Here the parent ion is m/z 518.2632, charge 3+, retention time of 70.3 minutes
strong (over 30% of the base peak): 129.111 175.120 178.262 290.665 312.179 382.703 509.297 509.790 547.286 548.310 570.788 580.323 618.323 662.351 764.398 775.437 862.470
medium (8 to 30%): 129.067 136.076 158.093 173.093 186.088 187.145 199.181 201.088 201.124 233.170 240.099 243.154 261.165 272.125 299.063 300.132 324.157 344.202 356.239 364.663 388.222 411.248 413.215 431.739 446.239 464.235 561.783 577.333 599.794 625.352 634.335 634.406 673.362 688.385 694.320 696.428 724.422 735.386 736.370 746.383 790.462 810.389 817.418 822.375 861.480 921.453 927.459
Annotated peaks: a_2 at 158.093, y_1 at 175.120, b_2 at 186.088, internal-GVD at 272.125, b_3 at 300.132, internal-PPE at 324.157, b_4 at 413.215, y_4 at 446.239, y_5 at 547.286, y_11-H2O(2+) at 561.783, y_11(2+) at 570.788, y_6 at 618.323, b_7 at 736.370, y_7 at 746.383, y_8 at 817.418
Proposed peptides:
- NANLPPEAQATGVDR | almost certain
Chemical formula: C64H105N21O24; Calculated mass: 1551.7641 Da; Share of listed intensity explained: 23%; Bonds covered: 9 of 14; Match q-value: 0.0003; Species: Rhizobium etli; Order taken from the database: N1-A2, P5-E7, G12-D14

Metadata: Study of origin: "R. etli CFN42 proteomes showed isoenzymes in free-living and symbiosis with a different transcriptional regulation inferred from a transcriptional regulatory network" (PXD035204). The biological material was derived from Rhizobium etli CFN 42. Sample details: strain: CFN42; material: bacteroids from root nodules; setting: symbiosis with Phaseolus vulgaris; time: 18 days post-inoculation. Proteolysis was carried out with trypsin. Data were collected with HCD fragmentation on LTQ.